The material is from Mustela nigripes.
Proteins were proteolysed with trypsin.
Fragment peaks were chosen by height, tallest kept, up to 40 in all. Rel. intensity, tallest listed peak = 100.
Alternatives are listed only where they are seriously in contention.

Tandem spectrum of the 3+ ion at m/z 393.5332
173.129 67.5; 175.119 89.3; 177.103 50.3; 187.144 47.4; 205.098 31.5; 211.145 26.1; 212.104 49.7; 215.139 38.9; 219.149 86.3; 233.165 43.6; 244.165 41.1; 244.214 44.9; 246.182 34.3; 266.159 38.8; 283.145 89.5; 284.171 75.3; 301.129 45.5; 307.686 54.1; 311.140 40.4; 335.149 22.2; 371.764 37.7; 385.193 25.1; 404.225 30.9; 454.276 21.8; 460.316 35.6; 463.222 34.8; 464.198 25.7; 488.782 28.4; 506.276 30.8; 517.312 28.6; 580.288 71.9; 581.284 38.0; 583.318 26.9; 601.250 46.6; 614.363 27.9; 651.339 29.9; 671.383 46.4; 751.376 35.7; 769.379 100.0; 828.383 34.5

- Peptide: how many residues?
  A total of 10 residues.

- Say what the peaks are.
  284.171 y2
454.276 y4
583.318 y5
769.379 y7
385.193 y7^2+
311.140 b2
266.159 y2-H2O
751.376 y7-H2O
283.145 a2

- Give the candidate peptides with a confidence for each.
  YFVGEEAVHK 99%

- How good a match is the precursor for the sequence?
  We calculate m/z 393.5329, so the error is +0.8 ppm.

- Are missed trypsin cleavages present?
  No missed cleavages.

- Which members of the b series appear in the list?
  b2.